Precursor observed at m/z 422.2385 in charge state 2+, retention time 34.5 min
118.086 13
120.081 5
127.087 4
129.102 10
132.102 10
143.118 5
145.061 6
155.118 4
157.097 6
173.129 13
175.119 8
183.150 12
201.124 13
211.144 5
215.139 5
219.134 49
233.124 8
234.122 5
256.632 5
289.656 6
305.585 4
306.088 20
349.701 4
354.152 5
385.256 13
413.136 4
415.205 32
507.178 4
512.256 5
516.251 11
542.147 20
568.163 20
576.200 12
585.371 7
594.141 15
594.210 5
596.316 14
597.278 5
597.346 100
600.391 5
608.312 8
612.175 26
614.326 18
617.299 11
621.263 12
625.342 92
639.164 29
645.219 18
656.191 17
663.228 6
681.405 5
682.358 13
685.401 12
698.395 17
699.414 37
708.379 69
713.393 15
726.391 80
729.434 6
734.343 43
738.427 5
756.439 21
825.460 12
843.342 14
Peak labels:
* 118.086 = y1
* 219.134 = y2
* 585.371 = y5
* 699.414 = y6
* 756.439 = y7
* 145.061 = b2
* 415.205 = b4
* 512.256 = b5
* 256.632 = b5++
* 625.342 = b6
* 726.391 = b7
* 201.124 = y2-H2O
* 681.405 = y6-H2O
* 738.427 = y7-H2O
* 608.312 = b6-NH3
* 708.379 = b7-H2O
* 597.346 = a6
* 698.395 = a7
* 183.150 = int(PL-CO)
* 211.144 = int(PL)
* 215.139 = int(LT)
Call: SGNRPLTV, 99%
Modified residues: none; Formula: C35H62N12O12; Error: +1.7 ppm; Backbone bonds with an ion: 7 of 7; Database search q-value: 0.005; Species: Homo sapiens; Observed mass: 842.462 Da; Residues whose order the peaks leave open: none

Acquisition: The sample comes from Homo sapiens. Frozen tumour tissue was homogenised and lysed in CHAPS. MHC I complexes were immunoprecipitated with W6/32, eluted with acid and peptides desalted on C18 stage tips. Runs used a nanoLC Aurora 25 cm C18 column with a 106 min gradient on an Orbitrap Ascend in DDA mode. Conditions of this sample: material: primary tumor tissue (colon); clinical group: gastrointestinal stromal tumor; extract: HLA class I peptides (W6/32 immunoprecipitation). Keep in mind that nobody digested this sample with a protease before measuring it. The data come from Orbitrap Ascend.